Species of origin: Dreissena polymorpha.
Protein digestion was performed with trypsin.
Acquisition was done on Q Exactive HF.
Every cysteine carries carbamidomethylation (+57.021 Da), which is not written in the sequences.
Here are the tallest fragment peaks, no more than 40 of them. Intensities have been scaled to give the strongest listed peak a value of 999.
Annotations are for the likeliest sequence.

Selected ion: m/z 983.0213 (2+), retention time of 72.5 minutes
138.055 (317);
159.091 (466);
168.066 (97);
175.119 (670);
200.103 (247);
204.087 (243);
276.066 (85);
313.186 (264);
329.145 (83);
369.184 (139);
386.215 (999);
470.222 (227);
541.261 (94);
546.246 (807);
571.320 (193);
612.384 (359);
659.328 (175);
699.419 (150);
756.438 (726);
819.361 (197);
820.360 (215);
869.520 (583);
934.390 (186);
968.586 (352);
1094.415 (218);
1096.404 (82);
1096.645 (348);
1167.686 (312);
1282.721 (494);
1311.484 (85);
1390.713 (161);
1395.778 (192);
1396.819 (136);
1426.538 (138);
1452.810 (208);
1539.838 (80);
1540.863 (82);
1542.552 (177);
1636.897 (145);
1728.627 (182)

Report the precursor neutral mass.
The value is 1964.028 Da, the product of (m/z − 1.00728) and 2.

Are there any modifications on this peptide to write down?
The answer is no.

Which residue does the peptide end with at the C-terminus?
Arginine, written R.

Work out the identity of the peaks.
y1: 175.119
internal-AQ: 200.103
b3: 329.145
internal-PSGLD: 470.222
internal-PSGLDA: 541.261
y5: 612.384
y6: 699.419
y7: 756.438
y8: 869.520
y9: 968.586
y10: 1096.645
y11: 1167.686
y12: 1282.721
y13: 1395.778
y14: 1452.810
y15: 1539.838
y16: 1636.897

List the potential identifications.
VDNPSGLDAQVLGSPQLVR [very high]